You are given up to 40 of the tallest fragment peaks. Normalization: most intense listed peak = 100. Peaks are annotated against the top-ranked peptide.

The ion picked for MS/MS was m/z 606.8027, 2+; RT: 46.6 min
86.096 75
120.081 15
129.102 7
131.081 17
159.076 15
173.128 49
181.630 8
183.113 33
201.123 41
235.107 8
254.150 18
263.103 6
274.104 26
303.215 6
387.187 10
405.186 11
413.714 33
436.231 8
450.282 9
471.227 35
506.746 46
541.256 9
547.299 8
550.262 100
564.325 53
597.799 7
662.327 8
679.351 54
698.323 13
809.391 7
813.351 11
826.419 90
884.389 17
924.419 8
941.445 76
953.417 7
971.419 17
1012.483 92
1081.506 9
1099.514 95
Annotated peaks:
303.22 → y2 +RK
450.28 → y3 +F
564.33 → y4 +N
679.35 → y5 +D
826.42 → y6 +F
413.71 → y6²⁺
941.45 → y7 +D
471.23 → y7²⁺
1012.48 → y8 +A
506.75 → y8²⁺
1099.51 → y9 +S
550.26 → y9²⁺
201.12 → b2 +IS
387.19 → b4 +AD
129.10 → y1-H2O
547.30 → y4-NH3
662.33 → y5-NH3
809.39 → y6-NH3
924.42 → y7-NH3
1081.51 → y9-H2O
541.26 → y9-H2O²⁺
183.11 → b2-H2O
254.15 → b3-H2O
173.13 → a2
597.80 → precursor-H2O²⁺
131.08 → internal-SA-CO
159.08 → internal-SA
235.11 → internal-DF-CO
263.10 → internal-DF
274.10 → internal-SAD
86.10 → imm. L/I
120.08 → imm. F
Candidate: ISADFDNFRK (confidence 99%)
Formula: C54H81N15O17
Precursor error: -2.2 ppm
Share of listed intensity explained: 92%

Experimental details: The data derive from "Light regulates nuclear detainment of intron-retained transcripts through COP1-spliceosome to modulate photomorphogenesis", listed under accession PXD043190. Origin (species): Arabidopsis thaliana. Digestion of the proteins employed trypsin. Tandem mass spectra were obtained on Orbitrap Fusion by means of HCD fragmentation.